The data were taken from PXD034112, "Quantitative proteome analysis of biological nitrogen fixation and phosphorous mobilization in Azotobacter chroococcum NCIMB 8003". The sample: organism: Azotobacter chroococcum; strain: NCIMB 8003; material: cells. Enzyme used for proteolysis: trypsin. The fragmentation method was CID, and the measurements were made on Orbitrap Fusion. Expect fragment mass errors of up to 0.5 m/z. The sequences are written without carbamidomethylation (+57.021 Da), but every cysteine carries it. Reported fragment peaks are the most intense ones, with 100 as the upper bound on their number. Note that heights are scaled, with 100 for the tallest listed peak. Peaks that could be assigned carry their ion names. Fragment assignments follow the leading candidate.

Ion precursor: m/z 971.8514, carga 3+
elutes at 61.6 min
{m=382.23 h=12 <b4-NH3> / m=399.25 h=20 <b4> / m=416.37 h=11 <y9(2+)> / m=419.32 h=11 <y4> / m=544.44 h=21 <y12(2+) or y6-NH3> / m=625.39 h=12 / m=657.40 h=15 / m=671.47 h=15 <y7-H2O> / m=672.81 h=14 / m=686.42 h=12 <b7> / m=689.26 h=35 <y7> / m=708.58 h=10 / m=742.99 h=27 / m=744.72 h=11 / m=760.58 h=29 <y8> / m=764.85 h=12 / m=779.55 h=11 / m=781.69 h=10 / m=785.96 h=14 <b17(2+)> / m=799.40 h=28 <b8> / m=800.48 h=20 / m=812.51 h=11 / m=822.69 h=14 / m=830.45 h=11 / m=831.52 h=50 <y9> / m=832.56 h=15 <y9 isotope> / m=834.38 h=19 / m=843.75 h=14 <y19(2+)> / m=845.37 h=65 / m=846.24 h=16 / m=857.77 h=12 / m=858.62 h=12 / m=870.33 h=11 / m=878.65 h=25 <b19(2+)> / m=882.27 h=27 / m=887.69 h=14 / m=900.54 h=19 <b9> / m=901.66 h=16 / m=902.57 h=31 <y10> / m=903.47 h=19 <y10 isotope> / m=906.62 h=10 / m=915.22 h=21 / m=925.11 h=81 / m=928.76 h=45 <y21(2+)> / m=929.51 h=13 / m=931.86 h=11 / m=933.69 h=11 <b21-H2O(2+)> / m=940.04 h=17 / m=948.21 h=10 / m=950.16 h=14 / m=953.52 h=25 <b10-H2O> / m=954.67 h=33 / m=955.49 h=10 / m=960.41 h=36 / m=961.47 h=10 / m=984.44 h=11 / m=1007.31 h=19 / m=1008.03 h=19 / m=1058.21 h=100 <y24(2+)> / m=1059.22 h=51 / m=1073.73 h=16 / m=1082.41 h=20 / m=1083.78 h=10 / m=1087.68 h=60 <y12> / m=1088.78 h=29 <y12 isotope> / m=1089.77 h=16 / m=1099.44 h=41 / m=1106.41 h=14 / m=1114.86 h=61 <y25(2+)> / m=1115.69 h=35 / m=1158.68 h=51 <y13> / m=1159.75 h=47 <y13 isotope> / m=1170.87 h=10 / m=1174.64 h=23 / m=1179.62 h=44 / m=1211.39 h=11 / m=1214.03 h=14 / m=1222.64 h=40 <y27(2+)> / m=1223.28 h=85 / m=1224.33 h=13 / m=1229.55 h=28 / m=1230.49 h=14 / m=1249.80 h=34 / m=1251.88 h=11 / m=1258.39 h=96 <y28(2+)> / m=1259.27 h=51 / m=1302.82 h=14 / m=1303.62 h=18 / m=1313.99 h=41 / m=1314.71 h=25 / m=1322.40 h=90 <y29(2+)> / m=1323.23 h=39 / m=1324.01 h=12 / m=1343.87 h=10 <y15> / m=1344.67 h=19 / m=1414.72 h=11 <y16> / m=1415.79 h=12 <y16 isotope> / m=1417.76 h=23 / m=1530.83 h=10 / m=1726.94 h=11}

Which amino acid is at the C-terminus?
K, that is, lysine.

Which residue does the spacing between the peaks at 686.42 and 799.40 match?
The spacing comes out at 112.98. That corresponds to leucine or isoleucine (L/I), residue mass 113.08.

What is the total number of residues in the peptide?
Residue count: 32.

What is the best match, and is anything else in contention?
{"AAKQASEITASGIEAAANAAGQAAAQAASGKK": "almost certain"}

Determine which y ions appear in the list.
y4, y7, y8, y9, y10, y12, y13, y15, y16, y19, y21, y24, y25, y27, y28 and y29.

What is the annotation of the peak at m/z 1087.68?
Identity of m/z 1087.68: y12 - the last 12 residues (GQAAAQAASGKK), charge 1+.

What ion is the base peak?
The peak at m/z 1058.21 belongs to y24(2+), i.e. the last 24 residues (TASGIEAAANAAGQAAAQAASGKK), charge 2+.

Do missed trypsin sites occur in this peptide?
2 (after K3 and K31).